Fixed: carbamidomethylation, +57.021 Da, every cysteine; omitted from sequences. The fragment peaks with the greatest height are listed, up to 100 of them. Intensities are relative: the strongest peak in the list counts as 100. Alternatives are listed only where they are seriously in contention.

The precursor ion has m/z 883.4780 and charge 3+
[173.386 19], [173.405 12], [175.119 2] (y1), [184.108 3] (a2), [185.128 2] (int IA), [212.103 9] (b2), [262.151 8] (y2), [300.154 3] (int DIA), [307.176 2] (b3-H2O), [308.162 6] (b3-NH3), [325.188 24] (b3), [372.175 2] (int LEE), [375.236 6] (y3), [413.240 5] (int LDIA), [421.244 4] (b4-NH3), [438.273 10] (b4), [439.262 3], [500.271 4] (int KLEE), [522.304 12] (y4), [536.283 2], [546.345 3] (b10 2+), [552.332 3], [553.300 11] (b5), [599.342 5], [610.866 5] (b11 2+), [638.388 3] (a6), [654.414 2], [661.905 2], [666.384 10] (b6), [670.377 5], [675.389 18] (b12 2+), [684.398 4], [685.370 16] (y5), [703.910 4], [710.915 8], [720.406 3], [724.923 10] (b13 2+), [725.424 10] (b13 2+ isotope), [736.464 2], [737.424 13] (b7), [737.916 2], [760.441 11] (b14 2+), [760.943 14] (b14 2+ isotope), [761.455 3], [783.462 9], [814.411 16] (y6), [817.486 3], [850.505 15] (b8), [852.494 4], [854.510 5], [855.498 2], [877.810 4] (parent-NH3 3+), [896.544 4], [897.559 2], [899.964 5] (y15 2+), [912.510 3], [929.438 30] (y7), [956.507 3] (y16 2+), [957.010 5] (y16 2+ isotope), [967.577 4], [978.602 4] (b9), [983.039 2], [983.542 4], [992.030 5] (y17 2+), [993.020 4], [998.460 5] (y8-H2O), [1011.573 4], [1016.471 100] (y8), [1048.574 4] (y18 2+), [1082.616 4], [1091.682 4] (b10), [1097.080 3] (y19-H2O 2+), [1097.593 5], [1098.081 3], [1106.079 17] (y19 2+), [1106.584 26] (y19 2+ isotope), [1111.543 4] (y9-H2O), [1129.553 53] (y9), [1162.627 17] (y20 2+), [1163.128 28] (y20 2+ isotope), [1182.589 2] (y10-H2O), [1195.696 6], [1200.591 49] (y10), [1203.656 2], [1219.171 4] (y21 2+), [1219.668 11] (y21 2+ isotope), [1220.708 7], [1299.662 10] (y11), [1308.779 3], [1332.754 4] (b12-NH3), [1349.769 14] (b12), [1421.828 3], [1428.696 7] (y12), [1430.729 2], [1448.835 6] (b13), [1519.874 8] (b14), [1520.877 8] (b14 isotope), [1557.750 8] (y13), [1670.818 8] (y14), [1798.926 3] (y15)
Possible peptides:
- NPLLDIALKLEEVALSDEYFISR (99%)
Formula: C121H194N28O38; Monoisotopic mass: 2647.4109 Da; Intensity explained: 81%; Bonds covered: 21 of 22; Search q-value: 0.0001; Organism: Ferrimicrobium acidiphilum; Observed mass: 2647.412 Da; Order taken from the database: N1-P2

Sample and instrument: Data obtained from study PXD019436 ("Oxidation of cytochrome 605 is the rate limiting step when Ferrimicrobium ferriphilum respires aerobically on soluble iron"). The biological material was derived from Ferrimicrobium acidiphilum DSM 19497. Sample details: run type: fraction series; strain: DSM 19497; material: cells; fraction: basic reverse phase fraction 04. Protease: trypsin. Recorded with HCD fragmentation (instrument: Orbitrap Fusion).